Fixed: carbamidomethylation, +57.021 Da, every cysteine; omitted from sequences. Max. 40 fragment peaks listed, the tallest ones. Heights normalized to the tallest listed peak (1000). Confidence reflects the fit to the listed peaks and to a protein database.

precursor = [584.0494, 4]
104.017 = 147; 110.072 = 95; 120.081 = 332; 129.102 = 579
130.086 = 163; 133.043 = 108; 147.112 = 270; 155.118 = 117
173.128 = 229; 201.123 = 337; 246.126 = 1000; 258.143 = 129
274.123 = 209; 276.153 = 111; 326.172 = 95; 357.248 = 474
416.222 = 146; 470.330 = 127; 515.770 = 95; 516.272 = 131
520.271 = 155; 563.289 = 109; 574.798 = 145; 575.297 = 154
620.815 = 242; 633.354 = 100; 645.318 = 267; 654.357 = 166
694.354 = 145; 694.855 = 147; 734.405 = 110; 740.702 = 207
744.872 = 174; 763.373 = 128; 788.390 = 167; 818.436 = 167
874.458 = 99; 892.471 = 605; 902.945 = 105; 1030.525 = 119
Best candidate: LSSNKDISTFSQDQKHQIEK - 0.99
Molecular formula: C99H161N29O36
Theoretical neutral mass: 2332.1659 Da
Precursor error: +1.1 ppm
Share of listed intensity explained: 45%
Precursor neutral mass: 2332.168 Da
Peak annotations: 110.07 imm H; 120.08 imm F; 129.10 y1-H2O; 130.09 y1-NH3; 147.11 y1; 173.13 a2; 201.12 b2; 258.14 y2-H2O; 276.15 y2; 620.82 y10²⁺; 645.32 b6; 654.36 y5; 694.35 y11²⁺; 694.86 y11²⁺ M+1; 740.70 y19³⁺; 744.87 y12²⁺; 788.39 y13²⁺

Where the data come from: The sample was taken from Homo sapiens. The sample: material: ejaculated spermatozoa. Protease: trypsin. Peptides were fragmented with HCD.